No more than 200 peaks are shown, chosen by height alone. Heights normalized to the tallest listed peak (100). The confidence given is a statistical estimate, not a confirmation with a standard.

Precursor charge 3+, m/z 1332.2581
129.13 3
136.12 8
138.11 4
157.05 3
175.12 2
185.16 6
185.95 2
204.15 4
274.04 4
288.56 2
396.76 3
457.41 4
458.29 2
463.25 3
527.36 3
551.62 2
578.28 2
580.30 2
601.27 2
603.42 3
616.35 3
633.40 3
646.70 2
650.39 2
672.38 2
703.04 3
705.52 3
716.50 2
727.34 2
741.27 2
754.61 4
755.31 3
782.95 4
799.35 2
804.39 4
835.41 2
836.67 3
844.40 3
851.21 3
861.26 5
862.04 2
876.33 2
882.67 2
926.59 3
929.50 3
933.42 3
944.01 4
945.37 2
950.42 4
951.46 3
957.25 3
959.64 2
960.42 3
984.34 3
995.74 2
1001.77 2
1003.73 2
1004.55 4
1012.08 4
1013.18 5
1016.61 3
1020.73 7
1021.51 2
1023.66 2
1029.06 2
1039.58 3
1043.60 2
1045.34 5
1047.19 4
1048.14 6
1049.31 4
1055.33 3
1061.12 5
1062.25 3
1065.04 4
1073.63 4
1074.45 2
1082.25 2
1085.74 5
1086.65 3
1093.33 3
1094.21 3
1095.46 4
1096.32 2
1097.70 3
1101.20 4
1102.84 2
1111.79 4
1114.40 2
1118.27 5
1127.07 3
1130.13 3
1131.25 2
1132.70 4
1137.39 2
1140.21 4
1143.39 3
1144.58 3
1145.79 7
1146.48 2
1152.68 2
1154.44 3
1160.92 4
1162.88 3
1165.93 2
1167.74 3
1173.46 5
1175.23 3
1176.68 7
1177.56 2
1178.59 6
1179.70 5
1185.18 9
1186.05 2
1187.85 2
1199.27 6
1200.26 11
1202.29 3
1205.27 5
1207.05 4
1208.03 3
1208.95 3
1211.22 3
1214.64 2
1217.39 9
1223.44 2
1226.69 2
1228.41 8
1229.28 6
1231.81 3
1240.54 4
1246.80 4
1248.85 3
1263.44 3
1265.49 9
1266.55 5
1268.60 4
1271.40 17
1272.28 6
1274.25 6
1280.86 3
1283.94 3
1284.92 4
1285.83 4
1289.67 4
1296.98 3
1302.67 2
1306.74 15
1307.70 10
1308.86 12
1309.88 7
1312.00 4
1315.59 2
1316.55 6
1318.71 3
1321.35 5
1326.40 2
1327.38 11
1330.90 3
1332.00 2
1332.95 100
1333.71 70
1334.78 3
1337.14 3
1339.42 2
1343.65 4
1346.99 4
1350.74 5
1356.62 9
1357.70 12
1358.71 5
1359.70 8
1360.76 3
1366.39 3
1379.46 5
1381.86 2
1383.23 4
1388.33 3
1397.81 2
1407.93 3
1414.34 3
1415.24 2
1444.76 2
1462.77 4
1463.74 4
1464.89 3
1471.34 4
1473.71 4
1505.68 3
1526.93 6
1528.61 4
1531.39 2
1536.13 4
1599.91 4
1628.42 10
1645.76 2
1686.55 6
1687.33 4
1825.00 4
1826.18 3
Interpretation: ALYDYDGQEQDELSFKAGDELTKLGEEDEQGWC(cam)R (90%)
PTMs: carbamidomethylation on C33; Theoretical neutral mass: 3993.7487 Da; Intensity explained: 10%; Bond coverage: 13 of 33; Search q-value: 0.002; Neutral mass: 3993.752 Da
Annotation:
* 175.12 = y1
* 578.28 = y4
* 835.41 = y6
* 950.42 = y7
* 1265.49 = y10
* 1047.19 = y18++
* 1228.41 = y21++
* 1284.92 = y22++
* 1178.59 = y30+++
* 185.16 = b2
* 463.25 = b4
* 741.27 = b6
* 1055.33 = b9
* 1073.63 = b19++
* 1274.25 = b33+++
* 1308.86 = y33+++ or b23++
* 1326.40 = precursor-H2O+++
* 136.12 = imm(Y)
* 951.46 = y7 13C
* 1266.55 = y10 13C

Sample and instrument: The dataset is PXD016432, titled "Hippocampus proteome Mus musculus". The sample was taken from Mus musculus. Protease for the digest: trypsin. Which instrument and fragmentation? Orbitrap Fusion ETD and HCD. Expect fragment mass errors of up to 0.5 m/z.